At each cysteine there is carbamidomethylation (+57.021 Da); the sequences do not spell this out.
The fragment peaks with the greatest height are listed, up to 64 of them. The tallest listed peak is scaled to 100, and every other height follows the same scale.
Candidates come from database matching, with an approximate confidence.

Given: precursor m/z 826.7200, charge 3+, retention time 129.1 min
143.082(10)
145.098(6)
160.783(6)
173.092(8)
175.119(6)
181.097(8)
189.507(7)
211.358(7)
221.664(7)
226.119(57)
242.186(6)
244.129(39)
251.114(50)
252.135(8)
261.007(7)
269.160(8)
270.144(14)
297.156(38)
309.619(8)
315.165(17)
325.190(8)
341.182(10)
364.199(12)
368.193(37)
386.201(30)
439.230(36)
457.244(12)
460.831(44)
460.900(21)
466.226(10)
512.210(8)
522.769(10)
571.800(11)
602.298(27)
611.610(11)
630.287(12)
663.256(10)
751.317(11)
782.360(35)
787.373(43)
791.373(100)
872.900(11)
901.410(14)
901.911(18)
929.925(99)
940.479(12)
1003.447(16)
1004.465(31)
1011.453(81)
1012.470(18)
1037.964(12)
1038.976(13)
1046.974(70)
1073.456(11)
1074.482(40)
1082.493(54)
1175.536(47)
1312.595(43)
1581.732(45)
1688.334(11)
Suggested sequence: AATAAAYGGYPTAHTATDYGYTQR - 90%
Mods: none
Chemical formula: C109H156N30O37
Theoretical neutral mass: 2477.1248 Da
Precursor error: +5.4 ppm
Backbone bonds with an ion: 16 of 23
Species: Homo sapiens
Neutral mass: 2477.138 Da
Marked peaks: 791.37 (y14²⁺), 929.93 (y17²⁺), 1011.45 (y18²⁺), 1046.97 (y19²⁺), 226.12 (b3-H2O), 1082.49 (y20²⁺), 1175.54 (y10), 1581.73 (y14), 787.37 (y6), 1312.60 (y11), 1074.48 (y9), 244.13 (b3), 297.16 (b4-H2O), 368.19 (b5-H2O), 439.23 (b6-H2O), 782.36 (y14-H2O²⁺), 386.20 (b5), 602.30 (b7-H2O), 901.91 (y16²⁺ isotope), 315.17 (b4), 1003.45 (y8), 901.41 (y16²⁺), 270.14 (int PTA), 457.24 (b6), 1037.96 (b21²⁺), 872.90 (y15²⁺), 143.08 (b2), 252.14 (int PTA-H2O), 173.09 (int AT), 145.10 (int AT-CO), 175.12 (y1)

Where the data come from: The sample was obtained from Homo sapiens. Recorded for this sample: strain: U2OS; material: whole cell lysate; method: SILAC (light vs heavy arginine), Q Exactive Top10 DDA. Which fragmentation method? HCD.